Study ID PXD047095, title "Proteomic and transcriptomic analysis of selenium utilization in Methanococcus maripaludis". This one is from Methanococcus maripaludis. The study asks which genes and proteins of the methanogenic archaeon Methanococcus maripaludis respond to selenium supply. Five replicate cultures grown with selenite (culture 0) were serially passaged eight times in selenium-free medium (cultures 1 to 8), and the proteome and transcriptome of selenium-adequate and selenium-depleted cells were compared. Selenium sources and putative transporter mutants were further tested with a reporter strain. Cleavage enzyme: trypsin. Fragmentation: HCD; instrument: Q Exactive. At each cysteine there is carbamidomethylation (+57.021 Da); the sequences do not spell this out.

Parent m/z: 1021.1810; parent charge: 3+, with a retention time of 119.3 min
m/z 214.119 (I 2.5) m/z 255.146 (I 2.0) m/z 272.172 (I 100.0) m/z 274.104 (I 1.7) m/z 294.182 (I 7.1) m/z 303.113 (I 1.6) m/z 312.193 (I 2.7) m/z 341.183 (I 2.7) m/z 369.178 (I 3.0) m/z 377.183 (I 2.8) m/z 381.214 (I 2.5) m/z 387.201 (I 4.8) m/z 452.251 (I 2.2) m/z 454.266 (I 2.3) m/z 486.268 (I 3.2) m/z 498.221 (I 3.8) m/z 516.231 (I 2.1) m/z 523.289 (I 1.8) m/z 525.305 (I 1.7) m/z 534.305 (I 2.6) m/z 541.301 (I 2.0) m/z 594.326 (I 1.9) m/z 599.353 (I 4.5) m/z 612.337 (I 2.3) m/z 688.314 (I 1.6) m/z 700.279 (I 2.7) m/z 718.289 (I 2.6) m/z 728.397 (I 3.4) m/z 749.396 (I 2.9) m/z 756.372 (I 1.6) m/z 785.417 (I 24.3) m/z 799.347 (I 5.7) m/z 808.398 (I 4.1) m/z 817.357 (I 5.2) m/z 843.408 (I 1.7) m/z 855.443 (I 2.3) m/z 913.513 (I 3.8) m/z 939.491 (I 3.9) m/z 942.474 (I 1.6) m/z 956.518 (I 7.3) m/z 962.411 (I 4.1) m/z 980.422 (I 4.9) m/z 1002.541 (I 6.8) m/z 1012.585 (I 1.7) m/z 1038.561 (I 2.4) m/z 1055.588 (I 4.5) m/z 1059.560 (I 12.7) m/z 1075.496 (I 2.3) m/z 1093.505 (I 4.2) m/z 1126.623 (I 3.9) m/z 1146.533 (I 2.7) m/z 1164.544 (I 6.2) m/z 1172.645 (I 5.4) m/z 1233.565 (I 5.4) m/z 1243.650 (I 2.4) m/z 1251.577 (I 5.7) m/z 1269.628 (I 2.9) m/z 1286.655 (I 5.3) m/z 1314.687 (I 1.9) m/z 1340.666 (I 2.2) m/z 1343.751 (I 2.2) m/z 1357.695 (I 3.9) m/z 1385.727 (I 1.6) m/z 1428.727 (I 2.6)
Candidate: EGSLESDVYLASPITAAACAVK(carb)GEIVDPR
Estimated confidence: very likely, 90%
Modifications: carbamylation on K22
Theoretical neutral mass: 3060.5074 Da
Error: +4.5 ppm
Matched intensity: 78%
Bonds covered: 20 of 28
Order not fixed by the main ion series: E1-S3, L4-E5, S6-D7, P13-A16, P28-R29
Peaks accounted for: AAA internal (214.119) | y2-17 (255.146) | y2 (272.172) | b3 (274.104) | PIT-18 internal (294.182) | AAC internal (303.113) | PIT internal (312.193) | b4-18 (369.178) | y3 (387.201) | PITAA internal (454.266) | y4 (486.268) | b5-18 (498.221) | b5 (516.231) | PITAAA internal (525.305) | y5 (599.353) | b7-18 (700.279) | b7 (718.289) | y6 (728.397) | y7 (785.417) | b8-18 (799.347) | b8 (817.357) | y8-17 (939.491) | y8 (956.518) | b9-18 (962.411) | b9 (980.422) | y9-17 (1038.561) | y9 (1055.588) | b10-18 (1075.496) | b10 (1093.505) | y10 (1126.623) | b11-18 (1146.533) | b11 (1164.544) | b12-18 (1233.565) | b12 (1251.577) | y11-17 (1269.628) | y11 (1286.655) | y12-17 (1340.666) | y12 (1357.695) | y13 (1428.727)